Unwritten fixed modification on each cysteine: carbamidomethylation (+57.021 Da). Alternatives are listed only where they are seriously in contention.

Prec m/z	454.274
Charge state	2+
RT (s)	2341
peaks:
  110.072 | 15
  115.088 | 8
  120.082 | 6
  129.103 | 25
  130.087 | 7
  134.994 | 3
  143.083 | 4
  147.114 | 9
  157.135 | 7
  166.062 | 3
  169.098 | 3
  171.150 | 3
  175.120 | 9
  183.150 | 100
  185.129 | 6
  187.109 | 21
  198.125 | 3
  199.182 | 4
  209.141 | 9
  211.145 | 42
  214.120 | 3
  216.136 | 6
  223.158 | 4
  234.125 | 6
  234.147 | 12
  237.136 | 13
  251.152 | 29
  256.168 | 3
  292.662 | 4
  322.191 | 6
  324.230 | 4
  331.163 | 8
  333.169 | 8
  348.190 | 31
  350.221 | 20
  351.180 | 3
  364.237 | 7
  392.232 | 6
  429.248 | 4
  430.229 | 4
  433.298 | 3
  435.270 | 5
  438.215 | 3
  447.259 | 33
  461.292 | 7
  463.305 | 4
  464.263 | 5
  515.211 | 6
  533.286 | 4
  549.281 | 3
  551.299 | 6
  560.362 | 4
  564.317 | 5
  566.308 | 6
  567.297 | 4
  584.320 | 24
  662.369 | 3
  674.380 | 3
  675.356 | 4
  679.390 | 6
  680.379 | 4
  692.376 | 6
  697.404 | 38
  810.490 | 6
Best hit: PILHVNSK
Match confidence: 0.99
Not ruled out: none in contention
Formula: C41H70N12O11
Theoretical neutral mass: 906.5287 Da
Explained intensity: 77%
Backbone bonds with an ion: 7 of 7
Source protein: Glutathione hydrolase 5 proenzyme (GGT5, P36269)
Taxon: Homo sapiens
What each peak is:
mz,ion
183.150,a2
211.145,b2
697.404,y6
447.259,y4
348.190,y3
251.152,internal LH
129.103,y1-H2O
584.320,y5
350.221,internal LHV
110.072,H immonium
237.136,internal HV
234.147,y2
147.114,y1
209.141,internal HV-CO
331.163,y3-NH3
364.237,internal ILH
130.087,y1-NH3
461.292,b4
566.308,y5-H2O
810.490,y7
216.136,y2-H2O
679.390,y6-H2O
464.263,internal LHVN
680.379,y6-NH3
292.662,y5²⁺
430.229,y4-NH3
560.362,b5
223.158,internal LH-CO
429.248,y4-H2O
463.305,internal ILHV
324.230,b3
567.297,y5-NH3
351.180,internal HVN
214.120,internal VN
438.215,internal HVNS
433.298,a4

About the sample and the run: Species of origin: Homo sapiens. Spectra were acquired by HCD fragmentation.